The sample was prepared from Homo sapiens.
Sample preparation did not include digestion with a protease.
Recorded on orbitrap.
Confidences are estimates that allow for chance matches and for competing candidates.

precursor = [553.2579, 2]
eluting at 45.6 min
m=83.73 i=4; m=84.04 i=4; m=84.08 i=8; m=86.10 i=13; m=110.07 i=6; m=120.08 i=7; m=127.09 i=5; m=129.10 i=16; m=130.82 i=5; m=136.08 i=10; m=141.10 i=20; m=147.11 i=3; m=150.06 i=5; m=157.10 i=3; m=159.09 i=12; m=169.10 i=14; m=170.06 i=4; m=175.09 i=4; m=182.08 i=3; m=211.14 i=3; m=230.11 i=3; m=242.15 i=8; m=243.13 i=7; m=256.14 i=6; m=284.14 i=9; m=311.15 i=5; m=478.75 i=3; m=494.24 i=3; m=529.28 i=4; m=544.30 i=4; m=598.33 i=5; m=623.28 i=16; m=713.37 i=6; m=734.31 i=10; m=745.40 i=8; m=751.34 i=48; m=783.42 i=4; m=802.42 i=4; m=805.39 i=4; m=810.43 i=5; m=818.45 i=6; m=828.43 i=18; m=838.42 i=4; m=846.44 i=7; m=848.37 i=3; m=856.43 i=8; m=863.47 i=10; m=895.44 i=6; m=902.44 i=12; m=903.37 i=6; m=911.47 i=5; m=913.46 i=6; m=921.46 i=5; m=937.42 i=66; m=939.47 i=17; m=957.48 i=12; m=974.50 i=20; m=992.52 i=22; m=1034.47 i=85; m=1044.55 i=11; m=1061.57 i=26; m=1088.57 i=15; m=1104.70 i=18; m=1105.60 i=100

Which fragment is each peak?
| m/z | ion |
|---|---|
| 150.06 | y1+ |
| 494.24 | y4+ |
| 623.28 | y5+ |
| 751.34 | y6+ |
| 937.42 | y7+ |
| 1034.47 | y8+ |
| 169.10 | b2+ |
| 734.31 | y6-NH3+ |
| 141.10 | a2+ |
| 84.04 | Imm-E-H2O |
| 159.09 | Imm-W |

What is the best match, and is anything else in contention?
APWQERSTM, probability 0.99

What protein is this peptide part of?
Gasdermin-D (GSDMD, P57764), residues 413 to 421.

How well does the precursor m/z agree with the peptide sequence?
Theoretical m/z 553.2584; mass error -0.9 ppm.